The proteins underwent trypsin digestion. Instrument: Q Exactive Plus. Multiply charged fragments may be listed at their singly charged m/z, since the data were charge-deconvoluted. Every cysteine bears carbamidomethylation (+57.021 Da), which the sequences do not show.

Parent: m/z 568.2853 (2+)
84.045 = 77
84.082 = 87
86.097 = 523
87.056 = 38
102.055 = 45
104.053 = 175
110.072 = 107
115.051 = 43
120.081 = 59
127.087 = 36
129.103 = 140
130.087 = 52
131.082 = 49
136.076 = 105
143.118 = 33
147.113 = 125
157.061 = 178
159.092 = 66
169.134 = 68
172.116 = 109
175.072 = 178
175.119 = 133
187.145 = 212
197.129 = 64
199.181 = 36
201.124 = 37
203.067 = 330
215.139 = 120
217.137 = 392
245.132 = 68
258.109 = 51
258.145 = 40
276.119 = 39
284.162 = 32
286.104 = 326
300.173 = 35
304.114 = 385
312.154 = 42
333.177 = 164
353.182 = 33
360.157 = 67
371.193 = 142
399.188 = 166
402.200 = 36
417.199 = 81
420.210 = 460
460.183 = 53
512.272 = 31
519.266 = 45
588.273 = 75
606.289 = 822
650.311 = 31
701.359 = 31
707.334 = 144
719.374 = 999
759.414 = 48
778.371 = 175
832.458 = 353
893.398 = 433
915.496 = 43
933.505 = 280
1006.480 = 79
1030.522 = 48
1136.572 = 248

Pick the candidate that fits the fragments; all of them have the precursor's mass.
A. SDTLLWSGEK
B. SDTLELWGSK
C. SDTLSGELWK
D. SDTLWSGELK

SDTLLWSGEK, option A.

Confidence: almost certain
Labelled peaks: 84.045 immonium E-H2O; 84.082 immonium K-NH3; 86.097 immonium L/I; 102.055 immonium E; 129.103 y1-H2O; 130.087 y1-NH3; 147.113 y1; 159.092 immonium W; 175.072 a2; 187.145 internal-TL-CO; 197.129 internal-TL-H2O; 203.067 b2; 215.139 internal-TL; 258.145 y2-H2O; 276.119 a3; 286.104 b3-H2O; 300.173 internal-LW; 304.114 b3; 333.177 y3; 399.188 b4-H2O; 402.200 y4-H2O; 417.199 b4; 420.210 y4; 460.183 internal-WSGE; 512.272 b5-H2O; 588.273 y5-H2O; 606.289 y5; 701.359 y6-H2O; 719.374 y6; 832.458 y7; 915.496 y8-H2O; 933.505 y8; 1030.522 y9-H2O